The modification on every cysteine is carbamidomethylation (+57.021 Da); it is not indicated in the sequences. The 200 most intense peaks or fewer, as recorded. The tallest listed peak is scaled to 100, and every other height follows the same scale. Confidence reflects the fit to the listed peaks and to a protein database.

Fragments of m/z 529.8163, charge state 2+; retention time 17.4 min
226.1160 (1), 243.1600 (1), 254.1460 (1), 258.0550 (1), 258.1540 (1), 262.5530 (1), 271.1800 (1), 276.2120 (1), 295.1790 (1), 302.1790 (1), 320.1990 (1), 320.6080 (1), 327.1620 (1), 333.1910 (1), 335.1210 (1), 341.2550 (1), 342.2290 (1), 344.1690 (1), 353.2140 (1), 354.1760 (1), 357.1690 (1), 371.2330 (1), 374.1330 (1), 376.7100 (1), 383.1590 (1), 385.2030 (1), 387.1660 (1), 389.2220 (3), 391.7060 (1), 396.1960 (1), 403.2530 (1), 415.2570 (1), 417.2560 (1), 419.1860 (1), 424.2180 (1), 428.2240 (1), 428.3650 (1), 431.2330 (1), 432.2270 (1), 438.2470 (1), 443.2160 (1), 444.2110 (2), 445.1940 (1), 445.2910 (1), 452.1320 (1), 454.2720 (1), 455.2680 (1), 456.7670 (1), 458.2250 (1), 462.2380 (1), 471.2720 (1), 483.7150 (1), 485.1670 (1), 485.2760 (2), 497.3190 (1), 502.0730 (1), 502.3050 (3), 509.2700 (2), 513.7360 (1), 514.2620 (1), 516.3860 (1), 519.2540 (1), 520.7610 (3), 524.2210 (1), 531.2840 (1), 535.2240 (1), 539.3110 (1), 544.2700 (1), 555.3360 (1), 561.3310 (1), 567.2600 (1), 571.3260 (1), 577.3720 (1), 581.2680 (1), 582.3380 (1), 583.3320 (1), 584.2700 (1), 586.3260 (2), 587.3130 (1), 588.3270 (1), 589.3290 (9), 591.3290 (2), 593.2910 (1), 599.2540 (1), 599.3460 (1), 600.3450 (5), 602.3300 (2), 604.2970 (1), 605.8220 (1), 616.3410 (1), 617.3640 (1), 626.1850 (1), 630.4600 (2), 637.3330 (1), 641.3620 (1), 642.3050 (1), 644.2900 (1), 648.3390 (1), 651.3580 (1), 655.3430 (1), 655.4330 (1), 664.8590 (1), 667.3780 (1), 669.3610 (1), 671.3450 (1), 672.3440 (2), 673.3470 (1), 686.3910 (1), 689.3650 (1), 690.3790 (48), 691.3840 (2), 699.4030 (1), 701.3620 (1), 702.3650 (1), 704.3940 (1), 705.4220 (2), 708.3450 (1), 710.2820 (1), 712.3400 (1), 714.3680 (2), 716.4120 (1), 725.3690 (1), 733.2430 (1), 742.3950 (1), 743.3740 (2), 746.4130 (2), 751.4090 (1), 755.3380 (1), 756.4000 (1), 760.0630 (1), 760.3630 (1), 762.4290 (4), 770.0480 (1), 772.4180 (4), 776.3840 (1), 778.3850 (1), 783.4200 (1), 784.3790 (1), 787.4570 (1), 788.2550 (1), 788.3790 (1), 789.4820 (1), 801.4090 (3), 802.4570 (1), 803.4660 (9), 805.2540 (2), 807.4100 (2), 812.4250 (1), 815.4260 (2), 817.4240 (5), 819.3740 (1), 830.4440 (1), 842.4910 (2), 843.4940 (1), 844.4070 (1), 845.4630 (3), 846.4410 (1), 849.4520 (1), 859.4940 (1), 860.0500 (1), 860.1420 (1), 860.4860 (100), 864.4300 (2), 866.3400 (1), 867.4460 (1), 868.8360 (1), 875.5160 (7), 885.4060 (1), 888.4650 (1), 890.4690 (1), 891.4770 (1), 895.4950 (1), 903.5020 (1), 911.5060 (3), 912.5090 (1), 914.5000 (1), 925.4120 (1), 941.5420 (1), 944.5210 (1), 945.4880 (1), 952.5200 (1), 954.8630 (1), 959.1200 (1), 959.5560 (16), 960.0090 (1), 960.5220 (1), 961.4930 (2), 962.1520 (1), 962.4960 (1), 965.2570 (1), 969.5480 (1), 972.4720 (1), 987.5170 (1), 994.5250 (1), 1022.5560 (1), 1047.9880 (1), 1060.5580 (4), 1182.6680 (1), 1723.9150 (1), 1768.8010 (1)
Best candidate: VVGITSLQNK
How sure: 99%
PTMs: none | Formula: C46H83N13O15 | Explained intensity: 53% | Backbone bonds with an ion: 7 of 9 | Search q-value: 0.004 | Neutral mass: 1057.618 Da | Peptide ends: one end was not made by the enzyme | Order not shown by the fragments: Q8-K10
Annotated peaks:
371.2330: internal VGIT
389.2220: y3
415.2570: internal ITSL
471.2720: y9-H2O++
485.2760: y4-NH3
502.3050: y4
539.3110: b6-H2O
571.3260: y5-H2O
589.3290: y5
690.3790: y6
691.3840: y6 M+1
803.4660: y7
842.4910: y8-H2O
843.4940: y8-H2O M+1
860.4860: y8
895.4950: b9-NH3
941.5420: y9-H2O
959.5560: y9

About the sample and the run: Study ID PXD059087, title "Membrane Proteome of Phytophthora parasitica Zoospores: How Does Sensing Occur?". The sample was sourced from Phytophthora nicotianae. Experimental condition: material: zoospore flagella membrane fraction; time: zoospore stage; medium: V8 liquid medium, then 2% water agar for 7 days, zoospores released in water; extract: membrane-enriched (Mem-PER), SDS-PAGE gel band in-gel tryptic digest. Proteins were digested with trypsin. MS/MS acquired on timsTOF Pro.